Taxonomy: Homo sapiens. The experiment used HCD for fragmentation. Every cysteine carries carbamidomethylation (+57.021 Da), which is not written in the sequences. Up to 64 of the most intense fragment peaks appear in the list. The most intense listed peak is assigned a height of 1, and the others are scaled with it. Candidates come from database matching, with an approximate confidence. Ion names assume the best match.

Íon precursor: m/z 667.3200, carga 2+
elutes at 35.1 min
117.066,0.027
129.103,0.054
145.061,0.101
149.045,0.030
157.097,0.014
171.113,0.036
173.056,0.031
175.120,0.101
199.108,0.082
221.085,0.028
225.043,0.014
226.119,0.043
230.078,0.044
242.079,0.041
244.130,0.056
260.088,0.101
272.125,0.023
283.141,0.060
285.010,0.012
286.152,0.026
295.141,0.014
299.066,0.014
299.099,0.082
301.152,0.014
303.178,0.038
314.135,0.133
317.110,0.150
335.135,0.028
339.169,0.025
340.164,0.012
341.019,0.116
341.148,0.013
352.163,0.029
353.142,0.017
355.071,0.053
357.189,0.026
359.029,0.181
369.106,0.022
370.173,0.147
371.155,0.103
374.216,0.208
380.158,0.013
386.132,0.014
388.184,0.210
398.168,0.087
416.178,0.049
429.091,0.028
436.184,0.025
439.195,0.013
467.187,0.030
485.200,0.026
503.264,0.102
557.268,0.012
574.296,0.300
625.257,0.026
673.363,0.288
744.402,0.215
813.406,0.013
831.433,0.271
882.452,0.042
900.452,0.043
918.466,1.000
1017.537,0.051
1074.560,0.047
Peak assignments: y1 at 175.120, y2 at 303.178, y3 at 374.216, y4 at 503.264, y5 at 574.296, y6 at 673.363, y7 at 744.402, y8 at 831.433, y9 at 918.466, y10 at 1017.537, y11 at 1074.560, b2 at 145.061, b3 at 260.088, b4 at 317.110, b5 at 416.178, y2-NH3 at 286.152, y3-NH3 at 357.189, y5-NH3 at 557.268, y9-H2O at 900.452, b3-H2O at 242.079, b4-H2O at 299.099, b5-H2O at 398.168, b6-H2O at 485.200, a2 at 117.066, a5 at 388.184, int(GV-CO) at 129.103, int(GV) at 157.097, int(AV) at 171.113, int(GD) at 173.056, int(GVS-H2O) at 226.119, int(GDG) at 230.078, int(GVS) at 244.130, int(DGV) at 272.125
Interpretation: SGDGVSSAVAEAQR
Match confidence: high, 99%
Precursor error: -1.1 ppm | Bond coverage: 12 of 13 | Protein's organism: Homo sapiens | Order not shown by the fragments: S1-G2